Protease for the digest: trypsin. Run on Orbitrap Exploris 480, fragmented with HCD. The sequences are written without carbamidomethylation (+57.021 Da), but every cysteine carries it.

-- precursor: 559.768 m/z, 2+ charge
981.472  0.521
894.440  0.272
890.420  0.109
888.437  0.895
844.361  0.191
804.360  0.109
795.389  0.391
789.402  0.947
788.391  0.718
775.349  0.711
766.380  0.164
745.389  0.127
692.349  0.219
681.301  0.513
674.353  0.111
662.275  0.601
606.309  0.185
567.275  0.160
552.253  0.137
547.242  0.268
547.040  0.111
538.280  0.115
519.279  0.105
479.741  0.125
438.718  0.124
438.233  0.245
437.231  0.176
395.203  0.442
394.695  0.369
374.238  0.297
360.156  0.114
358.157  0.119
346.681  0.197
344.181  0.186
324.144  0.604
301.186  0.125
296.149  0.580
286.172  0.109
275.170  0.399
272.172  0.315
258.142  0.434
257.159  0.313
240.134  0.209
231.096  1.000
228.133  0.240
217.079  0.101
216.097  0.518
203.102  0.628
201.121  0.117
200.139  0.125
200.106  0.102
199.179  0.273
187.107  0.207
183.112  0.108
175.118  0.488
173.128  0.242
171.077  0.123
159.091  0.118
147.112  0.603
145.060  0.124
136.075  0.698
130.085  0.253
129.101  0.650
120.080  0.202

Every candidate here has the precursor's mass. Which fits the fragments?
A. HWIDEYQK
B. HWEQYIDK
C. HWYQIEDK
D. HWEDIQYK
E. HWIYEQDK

The answer is HWIDEYQK, option A.

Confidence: confident
Assigned peaks: y1 (147.112), y2 (275.170), y3 (438.233), y4 (567.275), y6 (795.389), y7 (981.472), b2 (324.144), b3 (437.231), b4 (552.253), b5 (681.301), b6 (844.361), y1-H2O (129.101), y1-NH3 (130.085), y2-H2O (257.159), y2-NH3 (258.142), a2 (296.149), IDE internal (358.157), Y immonium (136.075), W immonium (159.091)